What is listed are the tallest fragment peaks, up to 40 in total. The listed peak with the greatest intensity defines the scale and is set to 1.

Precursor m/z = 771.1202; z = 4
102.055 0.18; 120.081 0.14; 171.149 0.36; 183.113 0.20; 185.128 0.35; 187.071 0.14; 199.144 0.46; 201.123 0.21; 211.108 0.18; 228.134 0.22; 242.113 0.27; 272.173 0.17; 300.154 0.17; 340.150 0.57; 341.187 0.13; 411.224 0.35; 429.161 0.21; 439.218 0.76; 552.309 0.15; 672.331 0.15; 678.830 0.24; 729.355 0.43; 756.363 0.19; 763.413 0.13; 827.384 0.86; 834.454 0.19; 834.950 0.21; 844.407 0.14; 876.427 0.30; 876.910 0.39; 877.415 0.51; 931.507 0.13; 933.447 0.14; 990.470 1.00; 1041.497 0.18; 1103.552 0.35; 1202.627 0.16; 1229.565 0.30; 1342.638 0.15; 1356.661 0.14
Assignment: EGLLNC[+57.0215]STNLNLVTDC[+57.0215]MEHALTSVHPR (prob. 90%)
Modifications: carbamidomethylation on C6 and carbamidomethylation on C16 | Precursor mass error: +1.3 ppm | Protein: 17-beta-hydroxysteroid dehydrogenase type 6 (HSD17B6, O14756) | Species: Homo sapiens | Measured neutral mass: 3080.452 Da | Residues whose order the peaks leave open: E1-G2, L4-L10, T14-H25, P26-R27
Fragment annotation:
- 102.055: a1
- 187.071: b2
- 272.173: y2
- 300.154: b3
- 827.384: y14 2+
- 876.910: y15 2+
- 877.415: y15 2+ isotope
- 933.447: y16 2+
- 990.470: y17 2+

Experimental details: The biological source of the sample is Homo sapiens. Experimental condition: material: prostate tissue (FFPE); method: Super-SILAC spike-in, Q Exactive; extract: whole cell protein extract, FASP, SAX fractionated. The peptides come from proteins digested with trypsin. The peptide ions were fragmented by HCD.